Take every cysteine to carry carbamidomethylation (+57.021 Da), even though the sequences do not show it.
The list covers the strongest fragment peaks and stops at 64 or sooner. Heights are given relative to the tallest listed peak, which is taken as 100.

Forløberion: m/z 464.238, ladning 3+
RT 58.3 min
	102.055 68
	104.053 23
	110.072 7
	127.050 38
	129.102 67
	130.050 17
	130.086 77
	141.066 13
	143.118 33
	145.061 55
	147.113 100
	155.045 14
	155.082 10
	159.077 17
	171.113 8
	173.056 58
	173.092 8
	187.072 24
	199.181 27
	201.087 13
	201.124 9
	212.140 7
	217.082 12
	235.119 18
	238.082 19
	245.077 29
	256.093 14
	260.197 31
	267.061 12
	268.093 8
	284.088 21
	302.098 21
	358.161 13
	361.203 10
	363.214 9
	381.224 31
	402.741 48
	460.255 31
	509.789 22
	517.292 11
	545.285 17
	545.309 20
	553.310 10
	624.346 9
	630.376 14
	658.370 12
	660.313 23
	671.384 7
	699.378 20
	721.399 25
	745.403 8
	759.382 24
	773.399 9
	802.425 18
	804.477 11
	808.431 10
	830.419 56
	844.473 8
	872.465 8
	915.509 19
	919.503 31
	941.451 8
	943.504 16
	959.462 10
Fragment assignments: 147.113 = y1, 260.197 = y2, 804.477 = y7, 402.741 = y7++, 919.503 = y8, 460.255 = y8++, 509.789 = y9++, 545.309 = y10++, 173.056 = b2, 302.098 = b3, 129.102 = y1-H2O, 130.086 = y1-NH3, 155.045 = b2-H2O, 284.088 = b3-H2O, 145.061 = a2, 102.055 = E immonium, 104.053 = M immonium
Top candidate: DGEAVDGRSLMIK (prob. 0.99)
Bonds covered: 7 of 12
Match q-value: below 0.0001
Measured neutral mass: 1389.692 Da
Residues the ladder does not order: D1-G2, G7-M11
Probable second peptide in the scan: LLDELSPATAPHK/3 at m/z 464.59, with 381.224 = y3, 553.310 = y5, 624.346 = y6, 721.399 = y7, 808.431 = y8

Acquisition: The sample was sourced from Mus musculus. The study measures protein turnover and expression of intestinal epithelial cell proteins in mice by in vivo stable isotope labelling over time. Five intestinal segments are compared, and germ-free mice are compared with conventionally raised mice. Recorded for this sample: fraction: SAX fraction pH 11. Proteolysis was carried out with trypsin. Fragmentation: HCD.